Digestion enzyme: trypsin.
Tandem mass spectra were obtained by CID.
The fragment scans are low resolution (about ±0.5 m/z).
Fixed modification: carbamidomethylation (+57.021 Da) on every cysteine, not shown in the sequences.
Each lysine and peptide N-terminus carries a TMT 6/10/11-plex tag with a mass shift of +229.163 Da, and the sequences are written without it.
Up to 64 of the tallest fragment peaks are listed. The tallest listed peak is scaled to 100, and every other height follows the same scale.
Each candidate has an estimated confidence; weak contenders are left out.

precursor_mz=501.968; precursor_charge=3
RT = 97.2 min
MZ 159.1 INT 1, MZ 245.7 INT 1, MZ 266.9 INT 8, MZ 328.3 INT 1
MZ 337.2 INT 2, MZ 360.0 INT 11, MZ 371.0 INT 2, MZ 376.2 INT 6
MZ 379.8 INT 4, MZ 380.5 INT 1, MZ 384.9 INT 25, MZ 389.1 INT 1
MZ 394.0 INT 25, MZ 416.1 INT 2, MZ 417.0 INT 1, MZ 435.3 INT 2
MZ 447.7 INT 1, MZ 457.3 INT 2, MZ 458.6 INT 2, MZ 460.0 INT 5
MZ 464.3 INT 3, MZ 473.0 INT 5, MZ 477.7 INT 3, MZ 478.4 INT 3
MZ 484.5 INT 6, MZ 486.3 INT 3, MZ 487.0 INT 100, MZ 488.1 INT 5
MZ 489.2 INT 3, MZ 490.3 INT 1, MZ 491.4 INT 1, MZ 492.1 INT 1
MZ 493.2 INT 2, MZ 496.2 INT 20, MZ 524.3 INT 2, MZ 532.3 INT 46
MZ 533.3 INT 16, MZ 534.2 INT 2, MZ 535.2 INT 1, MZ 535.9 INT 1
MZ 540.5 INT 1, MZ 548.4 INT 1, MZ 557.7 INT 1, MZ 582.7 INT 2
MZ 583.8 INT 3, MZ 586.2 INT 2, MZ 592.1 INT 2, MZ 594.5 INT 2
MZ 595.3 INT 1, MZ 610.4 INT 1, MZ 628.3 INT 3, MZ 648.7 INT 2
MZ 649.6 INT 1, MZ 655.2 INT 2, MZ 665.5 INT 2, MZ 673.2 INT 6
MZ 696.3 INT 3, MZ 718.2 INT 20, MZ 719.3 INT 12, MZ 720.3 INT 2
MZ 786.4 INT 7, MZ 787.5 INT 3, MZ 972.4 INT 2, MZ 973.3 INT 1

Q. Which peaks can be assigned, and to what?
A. 376.2: y1+ +K | 532.3: y2+ +R | 266.9: y2++ | 360.0: y4++ +VS | 786.4: b5+ | 394.0: b5++ | 487.0: b7++ +VS | 384.9: b5-H2O++ | 477.7: b7-H2O++ | 496.2: prec-H2O+++ | 533.3: y2+ isotope | 787.5: b5+ isotope

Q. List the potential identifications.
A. DQLAEVSRK
Confidence: 0.90
Other possibilities: none found

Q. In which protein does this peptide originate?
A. IgE-binding protein (Iap, P03975), residues 97 to 105 (other genes whose proteins hold it: 1).

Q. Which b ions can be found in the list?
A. b5 and b7.